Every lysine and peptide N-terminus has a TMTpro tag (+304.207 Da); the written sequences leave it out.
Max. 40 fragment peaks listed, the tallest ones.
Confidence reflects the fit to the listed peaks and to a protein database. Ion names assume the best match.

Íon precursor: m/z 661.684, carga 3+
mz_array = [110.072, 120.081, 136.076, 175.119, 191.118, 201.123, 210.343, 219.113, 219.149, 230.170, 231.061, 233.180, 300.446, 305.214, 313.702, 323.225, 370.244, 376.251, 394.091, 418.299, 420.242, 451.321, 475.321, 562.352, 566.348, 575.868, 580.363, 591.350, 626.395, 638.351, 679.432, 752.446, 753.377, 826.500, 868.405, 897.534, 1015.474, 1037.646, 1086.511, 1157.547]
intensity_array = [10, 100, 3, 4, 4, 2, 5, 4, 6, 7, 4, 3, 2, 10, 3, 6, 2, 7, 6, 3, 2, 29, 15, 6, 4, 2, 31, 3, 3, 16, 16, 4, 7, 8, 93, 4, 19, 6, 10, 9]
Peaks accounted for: y1 +K at 451.32, y2 +E at 580.36, y3 +V at 679.43, y4 +F at 826.50, y5 +A at 897.53, b1 +A at 376.25, b2 +V at 475.32, b3 +M[Dioxidation] at 638.35, b4 +D at 753.38, b5 +D at 868.41, b6 +F at 1015.47, b7 +A at 1086.51, b8 +A at 1157.55, y2-H2O at 562.35, int(FA-CO) at 191.12, int(FA) at 219.11, int(DD) at 231.06, int(M[Dioxidation]DD) at 394.09, Imm-F at 120.08, whole tag at 305.21
Candidates:
* AVM[Dioxidation]DDFAAFVEK	good
Modified residues: dioxidation on M3 | Chemical formula: C77[13C]14H141N15[15N]4O27S | Intensity explained: 83% | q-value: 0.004 | Protein: Albumin (ALB, P02768) | Protein positions: 570-581 | Taxon: Homo sapiens | Neutral mass: 1982.030 Da

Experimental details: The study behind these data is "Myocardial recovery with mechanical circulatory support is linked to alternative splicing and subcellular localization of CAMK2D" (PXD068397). The material is from Homo sapiens. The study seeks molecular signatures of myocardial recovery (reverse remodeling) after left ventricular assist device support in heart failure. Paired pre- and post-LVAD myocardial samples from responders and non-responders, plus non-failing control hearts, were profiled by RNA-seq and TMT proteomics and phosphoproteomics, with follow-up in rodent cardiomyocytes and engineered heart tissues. The sample was digested using trypsin. Spectra were acquired on Q Exactive HF-X. Multiply charged fragments may be listed at their singly charged m/z, since the data were charge-deconvoluted.